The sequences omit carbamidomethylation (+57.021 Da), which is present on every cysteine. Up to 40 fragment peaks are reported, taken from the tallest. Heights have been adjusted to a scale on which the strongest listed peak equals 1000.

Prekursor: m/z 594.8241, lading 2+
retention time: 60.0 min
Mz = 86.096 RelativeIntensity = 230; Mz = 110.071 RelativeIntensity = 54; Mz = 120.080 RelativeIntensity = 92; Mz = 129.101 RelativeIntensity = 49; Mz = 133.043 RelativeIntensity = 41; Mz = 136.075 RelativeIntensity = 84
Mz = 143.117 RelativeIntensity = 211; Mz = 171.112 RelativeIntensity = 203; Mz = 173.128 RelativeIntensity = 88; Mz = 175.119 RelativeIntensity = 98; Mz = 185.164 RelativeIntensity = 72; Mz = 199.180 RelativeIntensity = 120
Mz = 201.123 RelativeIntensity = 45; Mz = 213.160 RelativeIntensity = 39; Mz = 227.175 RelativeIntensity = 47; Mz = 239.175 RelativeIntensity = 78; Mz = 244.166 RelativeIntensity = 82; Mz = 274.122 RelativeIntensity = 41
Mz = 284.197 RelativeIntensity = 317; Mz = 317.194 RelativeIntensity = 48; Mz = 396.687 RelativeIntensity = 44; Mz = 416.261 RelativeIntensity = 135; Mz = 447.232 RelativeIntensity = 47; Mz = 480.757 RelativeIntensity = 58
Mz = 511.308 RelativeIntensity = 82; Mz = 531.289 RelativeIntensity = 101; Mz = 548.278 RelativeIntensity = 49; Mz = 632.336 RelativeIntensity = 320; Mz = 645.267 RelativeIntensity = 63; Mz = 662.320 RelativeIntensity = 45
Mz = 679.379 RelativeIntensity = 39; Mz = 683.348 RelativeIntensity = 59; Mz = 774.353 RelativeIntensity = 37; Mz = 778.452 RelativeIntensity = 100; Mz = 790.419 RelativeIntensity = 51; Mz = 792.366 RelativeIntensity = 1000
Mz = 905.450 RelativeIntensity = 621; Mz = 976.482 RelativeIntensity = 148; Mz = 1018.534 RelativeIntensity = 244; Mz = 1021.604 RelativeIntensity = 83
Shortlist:
- GILLCTDVAAR: 99%
Modified residues: only the fixed ones
Monoisotopic mass: 1187.6332 Da
Error: +0.3 ppm
Backbone bonds with an ion: 8 of 10
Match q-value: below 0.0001
Precursor neutral mass: 1187.634 Da
Peak identities: 175.12 y_1; 317.19 y_3; 416.26 y_4; 531.29 y_5; 632.34 y_6; 792.37 y_7; 396.69 y_7++; 905.45 y_8; 1018.53 y_9; 171.11 b_2; 284.20 b_3; 774.35 y_7-H2O; 143.12 a_2; 199.18 int. IL-CO; 227.18 int. IL; 274.12 int. LC; 86.10 immonium L/I; 133.04 immonium C(cam)

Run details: Organism(s): Toxoplasma gondii ME49. The sample: strain: ME49; extract: in-gel tryptic digest. The peptides come from proteins digested with trypsin. Tandem mass spectra were obtained on Orbitrap Eclipse.